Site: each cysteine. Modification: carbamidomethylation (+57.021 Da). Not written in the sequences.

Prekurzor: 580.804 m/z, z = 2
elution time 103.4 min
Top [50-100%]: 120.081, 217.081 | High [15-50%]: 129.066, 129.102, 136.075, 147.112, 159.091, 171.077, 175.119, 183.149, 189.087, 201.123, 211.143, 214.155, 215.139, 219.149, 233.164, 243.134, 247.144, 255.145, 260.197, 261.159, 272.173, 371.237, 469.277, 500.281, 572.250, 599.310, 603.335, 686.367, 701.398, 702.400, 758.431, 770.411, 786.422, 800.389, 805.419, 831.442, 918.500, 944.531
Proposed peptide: TDLEVDDILK
Reliability: confident
PTMs: none
Chemical formula: C50H85N11O20
Explained intensity: 28%
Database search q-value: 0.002
Identified fragments: 147.112 [y1], 260.197 [y2], 603.335 [y5], 702.400 [y6], 831.442 [y7], 944.531 [y8], 217.081 [b2], 129.102 [y1-H2O], 189.087 [a2]

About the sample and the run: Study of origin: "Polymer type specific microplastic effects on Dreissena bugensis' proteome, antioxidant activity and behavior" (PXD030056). Species: Dreissena rostriformis bugensis. Conditions of this sample: material: digestive gland. The sample was digested using trypsin. The instrument in this experiment was Q Exactive HF-X.